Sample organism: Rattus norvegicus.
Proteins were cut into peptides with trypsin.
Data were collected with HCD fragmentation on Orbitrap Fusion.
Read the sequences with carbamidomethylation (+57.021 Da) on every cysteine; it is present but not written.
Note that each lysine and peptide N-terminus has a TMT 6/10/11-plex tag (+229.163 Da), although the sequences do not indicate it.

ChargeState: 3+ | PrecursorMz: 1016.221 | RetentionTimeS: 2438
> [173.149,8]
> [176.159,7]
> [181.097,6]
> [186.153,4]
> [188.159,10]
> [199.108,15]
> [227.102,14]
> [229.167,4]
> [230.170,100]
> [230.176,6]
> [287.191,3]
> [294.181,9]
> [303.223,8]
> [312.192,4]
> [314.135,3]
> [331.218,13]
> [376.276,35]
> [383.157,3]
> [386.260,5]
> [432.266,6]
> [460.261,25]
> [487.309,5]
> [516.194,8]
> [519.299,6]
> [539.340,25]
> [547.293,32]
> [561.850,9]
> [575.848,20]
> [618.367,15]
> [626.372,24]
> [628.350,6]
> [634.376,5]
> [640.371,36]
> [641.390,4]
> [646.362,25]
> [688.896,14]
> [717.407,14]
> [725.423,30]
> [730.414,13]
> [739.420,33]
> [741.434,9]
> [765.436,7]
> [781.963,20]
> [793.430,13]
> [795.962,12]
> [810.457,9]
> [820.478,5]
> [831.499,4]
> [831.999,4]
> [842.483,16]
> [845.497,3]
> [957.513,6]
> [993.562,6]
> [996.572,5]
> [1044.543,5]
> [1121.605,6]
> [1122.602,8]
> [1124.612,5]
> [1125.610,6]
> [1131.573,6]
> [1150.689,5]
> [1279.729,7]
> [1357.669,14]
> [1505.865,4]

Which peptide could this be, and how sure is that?
TESVFKEPTLVPESSDTTTYK (0.99)

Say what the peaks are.
230.170 intact tag | 640.371 b7(2+) | 376.276 y1 | 739.420 b9(2+) | 547.293 b3 | 646.362 b4 | 539.340 y2 | 460.261 b2 | 575.848 b6(2+) | 842.483 y5 | 618.367 a4 | 199.108 internal PT | 227.102 internal EP | 688.896 b8(2+) | 1357.669 y10 | 793.430 b5 | 730.414 b9-H2O(2+) | 331.218 b1 | 795.962 b10(2+) | 741.434 y4 | 294.181 internal PTL-H2O | 516.194 internal PESSD | 303.223 a1 | 1279.729 b7 | 765.436 a5 | 628.350 b4-H2O | 432.266 a2 | 1131.573 y8 | 519.299 a3 | 957.513 y6 | 181.097 internal PT-H2O | 487.309 internal KE | 1150.689 b6 | 634.376 internal FKE | 1044.543 y7 | 312.192 internal PTL | 845.497 b11(2+) | 314.135 internal PES

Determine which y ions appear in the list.
y1, y2, y4, y5, y6, y7, y8 and y10.

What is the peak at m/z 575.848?
m/z 575.848 = b6(2+); the first 6 residues (TESVFK), charge 2+.

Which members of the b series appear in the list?
b1, b2, b3, b4, b5, b6, b7, b8, b9, b10 and b11.